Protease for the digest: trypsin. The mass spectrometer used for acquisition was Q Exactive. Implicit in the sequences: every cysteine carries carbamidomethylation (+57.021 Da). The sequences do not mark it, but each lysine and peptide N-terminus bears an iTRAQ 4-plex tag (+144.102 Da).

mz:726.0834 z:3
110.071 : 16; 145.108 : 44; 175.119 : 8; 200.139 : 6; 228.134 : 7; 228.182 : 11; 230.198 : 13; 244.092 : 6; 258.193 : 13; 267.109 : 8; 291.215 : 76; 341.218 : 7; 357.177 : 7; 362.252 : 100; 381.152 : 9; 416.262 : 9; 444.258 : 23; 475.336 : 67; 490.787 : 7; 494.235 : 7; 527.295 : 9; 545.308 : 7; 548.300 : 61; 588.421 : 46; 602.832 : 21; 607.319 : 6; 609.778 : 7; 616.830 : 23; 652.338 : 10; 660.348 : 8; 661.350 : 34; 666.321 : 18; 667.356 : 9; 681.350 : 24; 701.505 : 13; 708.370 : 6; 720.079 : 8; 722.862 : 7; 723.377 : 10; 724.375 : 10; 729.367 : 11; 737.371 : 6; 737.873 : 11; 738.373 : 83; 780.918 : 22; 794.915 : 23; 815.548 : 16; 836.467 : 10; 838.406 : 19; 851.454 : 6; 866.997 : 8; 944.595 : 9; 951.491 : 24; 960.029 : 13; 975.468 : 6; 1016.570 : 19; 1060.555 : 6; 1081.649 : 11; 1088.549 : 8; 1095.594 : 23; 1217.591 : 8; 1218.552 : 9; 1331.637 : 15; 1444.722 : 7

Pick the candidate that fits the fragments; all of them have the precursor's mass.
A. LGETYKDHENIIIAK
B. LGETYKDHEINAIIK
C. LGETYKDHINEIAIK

A, that is, LGETYKDHENIIIAK. Matched b and y ion counts: 22 for A, 17 for B and 18 for C.

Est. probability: 0.99
Fragment assignments: 291.215 is y1; 362.252 is y2; 475.336 is y3; 588.421 is y4; 701.505 is y5; 815.548 is y6; 944.595 is y7; 1081.649 is y8; 866.997 is y12++; 960.029 is y14++; 258.193 is b1; 444.258 is b3; 545.308 is b4; 708.370 is b5; 490.787 is b6++; 1095.594 is b7; 548.300 is b7++; 616.830 is b8++; 681.350 is b9++; 738.373 is b10++; 794.915 is b11++; 851.454 is b12++; 527.295 is b4-H2O; 729.367 is b10-H2O++; 230.198 is a1; 416.262 is a3; 720.079 is precursor-H2O+++; 200.139 is NI-CO internal; 228.134 is NI internal; 244.092 is EN internal; 267.109 is HE internal; 341.218 is NII internal; 357.177 is ENI internal; 381.152 is HEN internal; 494.235 is HENI internal; 110.071 is immonium H; 145.108 is cleaved tag